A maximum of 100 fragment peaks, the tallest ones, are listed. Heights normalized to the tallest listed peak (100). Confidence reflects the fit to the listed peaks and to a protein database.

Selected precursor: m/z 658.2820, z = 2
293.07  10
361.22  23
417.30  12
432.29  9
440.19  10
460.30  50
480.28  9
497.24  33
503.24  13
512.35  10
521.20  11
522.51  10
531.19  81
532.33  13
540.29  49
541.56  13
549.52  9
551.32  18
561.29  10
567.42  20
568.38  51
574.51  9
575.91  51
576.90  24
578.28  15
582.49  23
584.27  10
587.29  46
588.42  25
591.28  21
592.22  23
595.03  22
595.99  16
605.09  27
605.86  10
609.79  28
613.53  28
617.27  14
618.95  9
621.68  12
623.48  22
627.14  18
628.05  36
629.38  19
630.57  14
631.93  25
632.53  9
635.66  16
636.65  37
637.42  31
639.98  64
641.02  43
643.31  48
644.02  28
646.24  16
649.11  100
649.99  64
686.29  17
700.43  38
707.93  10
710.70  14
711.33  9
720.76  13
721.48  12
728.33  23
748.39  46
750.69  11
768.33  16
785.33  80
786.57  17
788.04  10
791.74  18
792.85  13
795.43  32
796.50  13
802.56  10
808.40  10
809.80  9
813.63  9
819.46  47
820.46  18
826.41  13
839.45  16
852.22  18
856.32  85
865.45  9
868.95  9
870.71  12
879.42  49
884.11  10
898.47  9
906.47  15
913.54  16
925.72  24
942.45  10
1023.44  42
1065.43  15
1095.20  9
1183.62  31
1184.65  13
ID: VGGFVAGC(cam)AGFC(cam)N - 0.99
Bond coverage: 9 of 12
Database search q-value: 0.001
Protein: Inosineuridine preferring nucleoside hydrolase family protein (ACA1_101060, L8GG65)
Location: 63-75
Organism: Acanthamoeba castellanii
Observed mass: 1314.549 Da
Peptide ends: one end was not made by the enzyme
Order not shown by the fragments: V1-F4
Peak identities: 293.07: y2, 440.19: y3, 497.24: y4, 568.38: y5, 728.33: y6, 785.33: y7, 856.32: y8, 361.22: b4, 460.30: b5, 531.19: b6, 748.39: b8, 819.46: b9, 1023.44: b11, 1183.62: b12, 768.33: y7-NH3, 432.29: a5, 649.11: prec-H2O^2, 532.33: b6 isotope, 820.46: b9 isotope, 1184.65: b12 isotope

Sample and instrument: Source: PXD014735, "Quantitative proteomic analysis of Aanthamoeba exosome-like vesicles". Material from Acanthamoeba castellanii was analysed. The sample: strain: ATCC 30010; material: extracellular vesicles from culture supernatant; medium: PYG medium (proteose peptone yeast extract glucose); extract: exosome-like vesicle protein, trypsin digest, desalted. Digestion: trypsin. Setup: LTQ Orbitrap, CID. The fragment scans are low resolution (about ±0.5 m/z).